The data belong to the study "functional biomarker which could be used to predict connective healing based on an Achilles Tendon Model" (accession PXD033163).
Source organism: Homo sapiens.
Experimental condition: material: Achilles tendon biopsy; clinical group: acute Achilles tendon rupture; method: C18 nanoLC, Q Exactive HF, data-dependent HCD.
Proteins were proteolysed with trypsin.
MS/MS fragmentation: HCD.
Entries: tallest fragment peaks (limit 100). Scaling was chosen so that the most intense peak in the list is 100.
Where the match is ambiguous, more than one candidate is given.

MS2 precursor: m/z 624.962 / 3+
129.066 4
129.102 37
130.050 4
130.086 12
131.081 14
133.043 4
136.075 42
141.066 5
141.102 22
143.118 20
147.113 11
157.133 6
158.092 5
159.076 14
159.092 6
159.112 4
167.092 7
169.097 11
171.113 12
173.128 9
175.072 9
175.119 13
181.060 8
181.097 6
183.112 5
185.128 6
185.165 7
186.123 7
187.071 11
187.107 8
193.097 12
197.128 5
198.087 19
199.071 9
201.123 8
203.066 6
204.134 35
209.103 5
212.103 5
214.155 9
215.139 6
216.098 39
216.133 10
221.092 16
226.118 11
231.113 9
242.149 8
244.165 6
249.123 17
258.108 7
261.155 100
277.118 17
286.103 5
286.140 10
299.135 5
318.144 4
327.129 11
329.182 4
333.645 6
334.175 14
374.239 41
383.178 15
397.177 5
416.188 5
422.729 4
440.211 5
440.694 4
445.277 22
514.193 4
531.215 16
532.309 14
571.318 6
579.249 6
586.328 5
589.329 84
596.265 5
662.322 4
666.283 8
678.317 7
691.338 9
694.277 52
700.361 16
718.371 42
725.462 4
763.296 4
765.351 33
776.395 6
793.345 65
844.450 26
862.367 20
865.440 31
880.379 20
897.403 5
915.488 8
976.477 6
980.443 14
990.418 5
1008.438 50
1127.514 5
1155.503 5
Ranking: unknown
Neutral mass: 1871.864 Da